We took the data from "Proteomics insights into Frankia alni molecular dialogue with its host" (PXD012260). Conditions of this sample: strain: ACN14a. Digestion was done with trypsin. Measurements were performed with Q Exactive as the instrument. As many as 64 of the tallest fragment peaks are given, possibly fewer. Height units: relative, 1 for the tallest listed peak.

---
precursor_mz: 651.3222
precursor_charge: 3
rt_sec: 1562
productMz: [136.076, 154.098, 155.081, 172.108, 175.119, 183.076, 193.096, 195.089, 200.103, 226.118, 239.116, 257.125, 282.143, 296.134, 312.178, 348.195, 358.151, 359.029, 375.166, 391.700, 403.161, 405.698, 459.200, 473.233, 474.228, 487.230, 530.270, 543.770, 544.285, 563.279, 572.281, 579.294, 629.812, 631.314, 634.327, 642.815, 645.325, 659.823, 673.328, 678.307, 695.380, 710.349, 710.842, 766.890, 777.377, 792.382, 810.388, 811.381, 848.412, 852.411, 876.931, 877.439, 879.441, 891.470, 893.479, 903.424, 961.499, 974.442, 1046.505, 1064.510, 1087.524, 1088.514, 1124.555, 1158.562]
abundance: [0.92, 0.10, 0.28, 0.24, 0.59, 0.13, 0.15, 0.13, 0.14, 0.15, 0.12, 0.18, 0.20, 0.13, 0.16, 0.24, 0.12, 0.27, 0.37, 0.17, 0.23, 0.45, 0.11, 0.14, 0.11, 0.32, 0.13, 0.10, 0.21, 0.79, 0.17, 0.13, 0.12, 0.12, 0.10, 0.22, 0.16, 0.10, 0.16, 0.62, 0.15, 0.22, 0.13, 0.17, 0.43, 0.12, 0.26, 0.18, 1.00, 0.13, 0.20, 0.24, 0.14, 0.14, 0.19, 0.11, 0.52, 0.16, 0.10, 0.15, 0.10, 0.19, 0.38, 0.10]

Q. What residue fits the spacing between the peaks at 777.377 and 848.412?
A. A gap of 71.035 fits alanine (A), residue mass 71.037.

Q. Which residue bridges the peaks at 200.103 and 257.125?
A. They sit 57.022 apart, and that matches glycine (G) (residue mass 57.021).

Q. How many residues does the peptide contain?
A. The peptide is 18 residues long.

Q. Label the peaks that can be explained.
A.
- y1, 175.119
- y2, 312.178
- y5, 563.279
- y5++, 282.143
- y6, 678.307
- y7, 777.377
- y8, 848.412
- y9, 961.499
- y10, 1124.555
- y11++, 631.314
- y12++, 659.823
- y13++, 710.349
- y14++, 766.890
- y16++, 876.931
- b2, 200.103
- b3, 257.125
- b2-NH3, 183.076
- b3-H2O, 239.116
- b4-NH3, 403.161
- b7-H2O, 673.328
- b8-H2O, 810.388
- b8-NH3, 811.381
- b8-H2O++, 405.698
- b9-NH3, 974.442
- b9-H2O++, 487.230
- b10-NH3, 1087.524
- b10-H2O++, 543.770
- b11-NH3, 1158.562
- b11-H2O++, 579.294
- a2, 172.108
- precursor-H2O+++, 645.325
- internal GH, 195.089
- internal TGH, 296.134
- internal YIA, 348.195
- internal GHY, 358.151
- internal TGHY, 459.200
- Y immonium, 136.076
- y16++ 13C, 877.439

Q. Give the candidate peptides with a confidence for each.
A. QAGYLTGHYIAVDGGHHR
Est. probability: 99%

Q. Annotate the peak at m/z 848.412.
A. The peak at m/z 848.412 is the ion y8, which here means the last 8 residues (AVDGGHHR), charge 1+.